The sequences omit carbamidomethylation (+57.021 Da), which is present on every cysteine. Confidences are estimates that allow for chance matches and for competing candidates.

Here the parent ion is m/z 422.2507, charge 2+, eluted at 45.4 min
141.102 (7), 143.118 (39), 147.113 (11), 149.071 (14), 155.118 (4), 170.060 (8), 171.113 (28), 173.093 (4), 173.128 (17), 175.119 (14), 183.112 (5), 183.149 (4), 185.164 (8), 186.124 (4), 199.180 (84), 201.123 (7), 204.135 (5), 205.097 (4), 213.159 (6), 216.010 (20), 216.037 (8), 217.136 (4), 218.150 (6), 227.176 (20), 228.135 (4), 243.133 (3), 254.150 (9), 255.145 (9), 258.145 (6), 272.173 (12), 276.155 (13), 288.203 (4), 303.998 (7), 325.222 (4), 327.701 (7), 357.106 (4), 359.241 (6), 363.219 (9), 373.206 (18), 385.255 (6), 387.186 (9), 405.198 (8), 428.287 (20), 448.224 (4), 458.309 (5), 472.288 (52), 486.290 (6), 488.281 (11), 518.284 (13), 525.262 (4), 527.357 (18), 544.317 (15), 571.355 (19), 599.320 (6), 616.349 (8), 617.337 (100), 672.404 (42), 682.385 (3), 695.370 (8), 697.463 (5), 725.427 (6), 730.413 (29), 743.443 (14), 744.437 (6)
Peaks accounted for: y1 at 175.119 | a2 at 199.180 | b2 at 227.176 | y2 at 288.203 | y3 at 359.241 | y4 at 488.281 | y5-H2O at 599.320 | y6 at 730.413
Top candidate: LLEEALR
Certainty: 99%
Chemical formula: C37H66N10O12; Theoretical neutral mass: 842.4862 Da; Mass error: +0.8 ppm; Intensity explained: 20%; From protein: Lipolysis stimulated lipoprotein receptor (LSR, A0A3Q1MSQ4); Residues: 583-589; Species: Bos taurus; Residues whose order the peaks leave open: none
Probable second peptide in the scan: VATVSLPR (2+), giving b2 at 171.113 | y2 at 272.173 | y3 at 385.255 | y4 at 472.288 | y5 at 571.355 | y6 at 672.404 | y7 at 743.443

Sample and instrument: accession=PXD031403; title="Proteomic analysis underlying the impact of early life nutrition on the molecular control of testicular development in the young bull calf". Sampled organism(s): Bos taurus. The sample: material: testes parenchyma. Proteolysis was carried out with trypsin. Fragmentation by HCD; spectra measured on Q Exactive.